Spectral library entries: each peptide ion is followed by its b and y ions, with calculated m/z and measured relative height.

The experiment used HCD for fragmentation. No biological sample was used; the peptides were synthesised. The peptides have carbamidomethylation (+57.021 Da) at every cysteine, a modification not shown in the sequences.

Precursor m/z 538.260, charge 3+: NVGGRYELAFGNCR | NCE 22
```
136.074; 1 imm. Y
214.119; 12 b(2)+
225.100; 1 y(3)++
253.611; 1 y(4)++
271.140; 1 b(3)+
327.145; 7 y(5)++
335.150; 1 y(2)+
362.663; 2 y(6)++
388.688; 1 b(7)++
419.205; 1 y(7)++
445.230; 2 b(8)++
449.193; 1 y(3)+
480.749; 3 b(9)++
484.263; 1 b(5)+
506.214; 10 y(4)+
554.283; 1 b(10)++
582.793; 1 b(11)++
639.815; 1 b(12)++
643.309; 1 y(10)++
647.326; 1 b(6)+
653.282; 11 y(5)+
671.820; 3 y(11)++
700.330; 100 y(12)++
724.320; 4 y(6)+
749.865; 2 y(13)++
776.369; 2 b(7)+
837.404; 1 y(7)+
889.453; 2 b(8)+
960.490; 3 b(9)+
```

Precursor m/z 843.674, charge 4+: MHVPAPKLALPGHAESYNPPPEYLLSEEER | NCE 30
```
175.119; 6 y(1)+
269.107; 64 b(2)+
304.162; 8 y(2)+
368.175; 91 b(3)+
433.204; 5 y(3)+
473.271; 1 b(9)++
529.813; 3 b(10)++
536.265; 8 b(5)+
546.292; 4 b(16)+++
562.247; 8 y(4)+
584.280; 6 y(9)++
632.806; 10 y(10)++
633.318; 7 b(6)+
638.661; 22 b(18)+++
649.279; 35 y(5)+
671.012; 4 b(19)+++
675.379; 4 b(13)++
681.333; 58 y(11)++
710.898; 3 b(14)++
729.859; 89 y(12)++
761.413; 2 b(7)+
762.363; 36 y(6)+
775.419; 8 b(15)++
818.935; 6 b(16)++
875.447; 19 y(7)+
900.467; 10 b(17)++
945.534; 3 b(9)+
957.488; 100 b(18)++
1006.015; 6 b(19)++
1038.510; 16 y(8)+
1054.541; 1 b(20)++
1058.618; 12 b(10)+
1167.553; 11 y(9)+
1167.589; 11 b(22)++
1249.120; 4 b(23)++
1264.606; 65 y(10)+
1349.751; 1 b(13)+
1361.658; 34 y(11)+
1458.711; 9 y(12)+
```

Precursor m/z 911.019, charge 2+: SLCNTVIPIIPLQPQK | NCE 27
```
147.113; 1 y(1)+
201.123; 2 b(2)+
275.171; 1 y(2)+
361.154; 3 b(3)+
372.224; 14 y(3)+
475.197; 6 b(4)+
500.283; 2 y(4)+
517.324; 1 y(9)++
573.866; 1 y(10)++
576.245; 8 b(5)+
675.313; 10 b(6)+
710.420; 36 y(6)+
788.397; 7 b(7)+
823.504; 6 y(7)+
885.450; 1 b(8)+
936.588; 1 y(8)+
998.534; 1 b(9)+
1033.641; 100 y(9)+
1111.618; 2 b(10)+
1146.724; 32 y(10)+
1245.793; 10 y(11)+
1346.841; 3 y(12)+
1449.813; 1 b(13)+
1460.884; 3 y(13)+
```

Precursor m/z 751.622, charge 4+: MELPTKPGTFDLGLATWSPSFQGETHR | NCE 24
```
175.119; 4 y(1)+
207.116; 1 y(3)++
261.090; 100 b(2)+
300.148; 1 y(5)++
312.178; 2 y(2)+
374.174; 35 b(3)+
413.226; 4 y(3)+
437.712; 1 y(7)++
471.227; 1 b(4)+
481.228; 1 y(8)++
529.754; 30 y(9)++
539.599; 1 y(14)+++
542.268; 1 y(4)+
572.275; 2 b(5)+
573.270; 20 y(10)++
596.301; 2 y(16)+++
599.290; 8 y(5)+
609.297; 5 b(11)++
665.839; 2 b(12)++
666.310; 16 y(11)++
694.350; 6 b(13)++
700.370; 3 b(6)+
716.834; 26 y(12)++
717.348; 20 y(19)+++
727.348; 6 y(6)+
736.355; 1 y(20)+++
768.706; 1 y(21)+++
786.411; 3 b(15)++
797.423; 1 b(7)+
808.894; 7 y(14)++
811.405; 2 y(22)+++
836.934; 3 b(16)++
837.405; 27 y(15)++
854.444; 1 b(8)+
874.417; 3 y(7)+
877.438; 58 y(24)+++
893.947; 4 y(16)++
915.133; 23 y(25)+++
951.461; 2 y(17)++
955.492; 2 b(9)+
958.147; 4 y(26)+++
961.449; 3 y(8)+
973.490; 2 b(18)++
1022.016; 1 b(19)++
1024.995; 1 y(18)++
1058.501; 26 y(9)+
1145.533; 11 y(10)+
1152.556; 7 y(21)++
1216.603; 1 y(22)++
1217.587; 4 b(11)+
1330.671; 1 b(12)+
1331.613; 3 y(11)+
1387.693; 3 b(13)+
1432.660; 2 y(12)+
1503.698; 1 y(13)+
```

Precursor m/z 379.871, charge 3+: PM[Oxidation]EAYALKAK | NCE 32
```
147.113; 20 y(1)+
173.626; 1 y(3)++
218.150; 61 y(2)+
230.168; 7 y(4)++
245.095; 47 b(2)+
265.687; 6 y(5)++
346.245; 55 y(3)+
374.138; 76 b(3)+
382.737; 2 y(7)++
445.175; 100 b(4)+
447.258; 1 y(8)++
459.329; 49 y(4)+
520.776; 1 y(9)++
530.366; 44 y(5)+
608.238; 16 b(5)+
679.276; 4 b(6)+
693.429; 11 y(6)+
764.466; 7 y(7)+
893.509; 1 y(8)+
```

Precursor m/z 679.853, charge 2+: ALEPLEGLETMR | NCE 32
```
175.119; 45 y(1)+
185.128; 56 b(2)+
314.171; 11 b(3)+
407.207; 27 y(3)+
523.271; 50 y(9)++
536.250; 20 y(4)+
649.334; 6 y(5)+
706.355; 44 y(6)+
835.398; 45 y(7)+
948.482; 22 y(8)+
1045.535; 100 y(9)+
1053.546; 11 b(10)+
1174.577; 11 y(10)+
```

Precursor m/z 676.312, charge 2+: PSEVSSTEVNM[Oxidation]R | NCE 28
```
185.092; 25 b(2)+
314.135; 53 b(3)+
413.203; 55 b(4)+
436.197; 13 y(3)+
500.235; 14 b(5)+
535.266; 14 y(4)+
587.267; 5 b(6)+
664.308; 14 y(5)+
765.356; 20 y(6)+
817.357; 5 b(8)+
852.388; 36 y(7)+
916.426; 5 b(9)+
939.420; 100 y(8)+
1038.488; 33 y(9)+
1167.531; 25 y(10)+
1254.563; 22 y(11)+
```

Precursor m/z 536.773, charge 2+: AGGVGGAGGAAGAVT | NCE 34
```
120.066; 100 y(1)+
129.066; 9 b(2)+
186.087; 22 b(3)+
219.134; 44 y(2)+
285.156; 14 b(4)+
342.177; 6 b(5)+
399.199; 8 b(6)+
470.236; 13 b(7)+
527.257; 6 b(8)+
584.279; 9 b(9)+
655.316; 34 b(10)+
726.353; 15 b(11)+
783.374; 63 b(12)+
854.411; 48 b(13)+
953.480; 2 b(14)+
```

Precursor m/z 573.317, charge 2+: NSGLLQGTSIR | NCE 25
```
175.119; 5 y(1)+
202.082; 40 b(2)+
259.104; 44 b(3)+
288.203; 2 y(2)+
331.185; 2 y(6)++
372.188; 46 b(4)+
375.235; 11 y(3)+
387.727; 6 y(7)++
444.269; 2 y(8)++
472.780; 4 y(9)++
476.283; 8 y(4)+
485.272; 19 b(5)+
516.296; 9 y(10)++
533.304; 73 y(5)+
613.330; 8 b(6)+
661.363; 90 y(6)+
670.352; 1 b(7)+
771.400; 1 b(8)+
774.447; 100 y(7)+
858.432; 1 b(9)+
887.531; 16 y(8)+
944.552; 40 y(9)+
971.516; 1 b(10)+
1031.584; 2 y(10)+
```

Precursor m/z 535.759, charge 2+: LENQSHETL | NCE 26
```
132.102; 9 y(1)+
233.150; 11 y(2)+
243.134; 65 b(2)+
357.177; 7 b(3)+
362.192; 1 y(3)+
414.696; 10 y(7)++
419.688; 6 b(7)++
470.212; 27 b(8)++
479.217; 5 y(8)++
485.235; 4 b(4)+
499.251; 8 y(4)+
572.267; 2 b(5)+
586.283; 19 y(5)+
709.326; 4 b(6)+
714.342; 10 y(6)+
828.385; 100 y(7)+
838.369; 11 b(7)+
939.417; 18 b(8)+
957.427; 30 y(8)+
```